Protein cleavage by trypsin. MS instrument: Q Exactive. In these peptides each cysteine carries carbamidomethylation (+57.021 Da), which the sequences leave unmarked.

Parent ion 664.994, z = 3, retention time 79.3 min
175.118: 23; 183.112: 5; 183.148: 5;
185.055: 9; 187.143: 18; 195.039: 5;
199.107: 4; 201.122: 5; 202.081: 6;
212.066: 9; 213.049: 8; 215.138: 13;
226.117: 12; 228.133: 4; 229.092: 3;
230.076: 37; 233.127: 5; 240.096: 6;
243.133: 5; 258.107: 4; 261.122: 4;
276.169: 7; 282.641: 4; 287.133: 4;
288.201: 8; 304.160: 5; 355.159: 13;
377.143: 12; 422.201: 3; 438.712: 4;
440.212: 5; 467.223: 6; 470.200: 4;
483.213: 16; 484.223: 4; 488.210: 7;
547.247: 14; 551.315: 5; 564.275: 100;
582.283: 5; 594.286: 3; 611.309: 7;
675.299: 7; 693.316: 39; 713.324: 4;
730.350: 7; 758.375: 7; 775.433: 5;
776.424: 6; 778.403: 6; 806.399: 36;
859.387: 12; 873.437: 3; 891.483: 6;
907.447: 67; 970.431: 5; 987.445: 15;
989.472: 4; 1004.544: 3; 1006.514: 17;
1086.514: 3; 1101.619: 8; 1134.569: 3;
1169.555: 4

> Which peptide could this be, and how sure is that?
DNFKPQEQVTLEPYER
Confidence: very strong

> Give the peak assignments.
- y1+, 175.118
- VT-H2O internal, 183.112
- TL-CO internal, 187.143
- VT internal, 201.122
- a2+, 202.081
- b2-H2O+, 212.066
- b2-NH3+, 213.049
- TL internal, 215.138
- PQ internal, 226.117
- QV internal, 228.133
- b2+, 230.076
- PY-CO internal, 233.127
- QE-H2O internal, 240.096
- LE internal, 243.133
- QE internal, 258.107
- PY internal, 261.122
- FK internal, 276.169
- y4++, 282.641
- y2-NH3+, 287.133
- y2+, 304.160
- PQE internal, 355.159
- b3+, 377.143
- y3+, 467.223
- PQEQ internal, 483.213
- b4-NH3+, 488.210
- y4-NH3+, 547.247
- y4+, 564.275
- PQEQV internal, 582.283
- b10++, 594.286
- y5-H2O+, 675.299
- y5+, 693.316
- b6-NH3+, 713.324
- b6+, 730.350
- y6+, 806.399
- b7+, 859.387
- y14-H2O++, 873.437
- y7+, 907.447
- b8+, 987.445
- y8+, 1006.514
- b9+, 1086.514
- y9+, 1134.569
- b10-H2O+, 1169.555

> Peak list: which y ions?
y1, y2, y3, y4, y5, y6, y7, y8 and y9.

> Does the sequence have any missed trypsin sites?
No, none.

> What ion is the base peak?
That peak, m/z 564.275, is y4+: the last 4 residues (PYER), charge 1+.

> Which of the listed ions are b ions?
b2, b3, b6, b7, b8, b9 and b10.